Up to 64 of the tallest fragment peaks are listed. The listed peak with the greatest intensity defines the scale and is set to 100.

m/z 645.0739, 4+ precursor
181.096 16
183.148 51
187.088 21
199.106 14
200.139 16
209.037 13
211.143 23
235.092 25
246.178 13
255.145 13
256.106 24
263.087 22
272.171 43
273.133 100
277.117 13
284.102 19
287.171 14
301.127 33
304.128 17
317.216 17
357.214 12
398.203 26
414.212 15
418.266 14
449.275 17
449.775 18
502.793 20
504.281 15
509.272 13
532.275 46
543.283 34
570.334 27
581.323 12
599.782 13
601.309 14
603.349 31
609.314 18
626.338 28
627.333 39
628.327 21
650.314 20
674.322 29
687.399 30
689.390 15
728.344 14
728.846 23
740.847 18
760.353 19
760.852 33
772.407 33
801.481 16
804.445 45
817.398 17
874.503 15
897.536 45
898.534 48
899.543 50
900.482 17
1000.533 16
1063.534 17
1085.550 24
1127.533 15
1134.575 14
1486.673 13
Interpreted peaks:
y(2) +VK: 246.178
y(3) +A: 317.216
y(4) +T: 418.266
y(8): 804.445
y(11) +SGH: 1085.550
y(11)²⁺: 543.283
y(13)²⁺ +MM: 674.322
b(3) +VKE: 357.214
b(4) +F: 504.281
b(5) +V: 603.349
b(9): 1000.533
b(2)-NH3: 211.143
Best hit: VKEFVPTAQVMMMSGHGSIETAVK
Certainty: 0.90
Modifications: none
Monoisotopic mass: 2576.2801 Da
Mass error: -5.3 ppm
Explained intensity: 18%
Taxon: Nitrospira moscoviensis
Precursor neutral mass: 2576.266 Da

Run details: Biological source: Nitrospira moscoviensis. Recorded for this sample: run type: fraction series; strain: M-1; genome: NZ_CP011801.1; material: cells; medium: NOB mineral salts medium with nitrite; setting: membrane bioreactor, steady state; extract: soluble protein fraction, high pH reversed-phase fractionated; fraction: high pH fraction 7. Digestion enzyme: trypsin. The experiment used Q Exactive as its mass spectrometer.